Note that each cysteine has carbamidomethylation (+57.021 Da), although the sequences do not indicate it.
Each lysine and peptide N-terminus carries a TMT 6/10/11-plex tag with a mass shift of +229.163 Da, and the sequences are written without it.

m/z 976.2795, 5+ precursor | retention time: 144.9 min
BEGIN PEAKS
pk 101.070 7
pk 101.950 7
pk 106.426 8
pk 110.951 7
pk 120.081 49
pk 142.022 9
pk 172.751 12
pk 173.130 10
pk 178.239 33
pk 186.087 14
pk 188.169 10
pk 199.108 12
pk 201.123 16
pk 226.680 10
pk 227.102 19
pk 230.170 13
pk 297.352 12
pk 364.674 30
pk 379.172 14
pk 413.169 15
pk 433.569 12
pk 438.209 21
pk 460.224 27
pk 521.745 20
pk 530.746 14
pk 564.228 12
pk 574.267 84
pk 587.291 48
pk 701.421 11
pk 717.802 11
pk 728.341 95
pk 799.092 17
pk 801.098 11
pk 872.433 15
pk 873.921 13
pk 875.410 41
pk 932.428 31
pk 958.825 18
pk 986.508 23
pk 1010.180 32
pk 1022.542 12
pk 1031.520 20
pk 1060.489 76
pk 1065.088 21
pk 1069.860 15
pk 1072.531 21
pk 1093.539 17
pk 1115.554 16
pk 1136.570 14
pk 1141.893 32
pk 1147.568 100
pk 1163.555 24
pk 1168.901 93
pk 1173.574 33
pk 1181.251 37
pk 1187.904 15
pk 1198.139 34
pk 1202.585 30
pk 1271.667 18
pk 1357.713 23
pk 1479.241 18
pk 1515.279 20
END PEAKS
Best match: DDNPGFGQLVTPEADAM[+15.9949]CTAFHENEQRFLGKYLYEIAR [90%]
Molecular formula: C210[13C]8H328N54[15N]2O67S2; Intensity explained: 55%; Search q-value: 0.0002; Source protein: Albumin (ALB, P49064); Organism: Felis catus; Measured neutral mass: 4876.361 Da; Stretches of unproven order: D1-D2, P4-G5, P12-E13, A16-M17, T19-A20, H22-E23, N24-R38
Annotation:
b5 728.341
y27^3 1168.901
b3 574.267
b8 1060.489
immonium F 120.081
b6 875.410
y17^2 1198.139
b9 1173.574
b7 932.428
y28^3 1202.585
b2 460.224
y20^2 1357.713
y15^2 1065.088
y23^3 1031.520
int. PE 227.102
y18^2 1271.667
y21^3 958.825
y25^3 1093.539
y17^3 799.092
int. VT 201.123
int. PEAD 413.169
y24^3 1069.860
int. GQ 186.087
whole tag 230.170
int. TP 199.108
int. VT-CO 173.130
immonium Q 101.070

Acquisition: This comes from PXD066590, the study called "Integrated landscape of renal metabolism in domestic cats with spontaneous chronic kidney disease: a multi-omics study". Taxonomy: Felis catus. Experimental condition: material: kidney medulla. For digestion, trypsin was used. Analysis was carried out on Orbitrap Fusion Lumos.